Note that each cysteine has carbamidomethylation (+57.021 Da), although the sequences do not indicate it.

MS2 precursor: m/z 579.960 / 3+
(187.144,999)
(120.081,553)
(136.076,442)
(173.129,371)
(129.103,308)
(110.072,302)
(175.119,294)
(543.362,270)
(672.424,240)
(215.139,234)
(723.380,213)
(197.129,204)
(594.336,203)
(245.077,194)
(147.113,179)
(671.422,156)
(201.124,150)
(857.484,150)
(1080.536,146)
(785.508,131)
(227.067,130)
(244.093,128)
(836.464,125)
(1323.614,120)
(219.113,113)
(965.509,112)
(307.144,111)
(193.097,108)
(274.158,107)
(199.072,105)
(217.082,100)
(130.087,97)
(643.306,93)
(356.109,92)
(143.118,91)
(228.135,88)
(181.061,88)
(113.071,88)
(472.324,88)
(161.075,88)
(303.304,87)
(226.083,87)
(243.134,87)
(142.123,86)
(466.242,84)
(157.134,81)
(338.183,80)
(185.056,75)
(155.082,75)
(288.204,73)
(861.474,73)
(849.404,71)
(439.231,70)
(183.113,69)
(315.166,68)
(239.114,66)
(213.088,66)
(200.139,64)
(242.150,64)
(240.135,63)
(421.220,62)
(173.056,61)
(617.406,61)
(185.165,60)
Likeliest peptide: TLSINEDEIEGSFRK
Confidence in the match: 99%
Calculated mass: 1736.8581 Da
Intensity explained: 37%
Bonds covered: 8 of 14
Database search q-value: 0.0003
Source protein: Liprin-beta-2 (Ppfibp2, O35711)
Protein positions: 326-340
Taxon: Mus musculus
Precursor neutral mass: 1736.858 Da
Peaks accounted for: a(2) 187.144, imm F 120.081, y(1)-H2O 129.103, b(2) 215.139, y(6) 723.380, b(2)-H2O 197.129, y(5) 594.336, y(1) 147.113, y(9) 1080.536, y(7) 836.464, y(11) 1323.614, y(8) 965.509, y(1)-NH3 130.087, int SIN 315.166

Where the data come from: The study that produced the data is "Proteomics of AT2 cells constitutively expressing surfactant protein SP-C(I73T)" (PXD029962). Organism(s): Mus musculus. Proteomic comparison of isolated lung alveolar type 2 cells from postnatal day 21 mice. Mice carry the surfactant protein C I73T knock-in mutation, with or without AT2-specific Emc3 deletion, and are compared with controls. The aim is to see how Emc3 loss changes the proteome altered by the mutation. Experimental condition: strain: C57BL/6J; material: isolated lung alveolar type 2 cells; genotype: Sftpc I73T knock-in with Emc3 deletion in AT2 cells (I73T/CreERT;Emc3 flox/flox). Digested with trypsin. MS instrument: Q Exactive HF | fragmentation: HCD.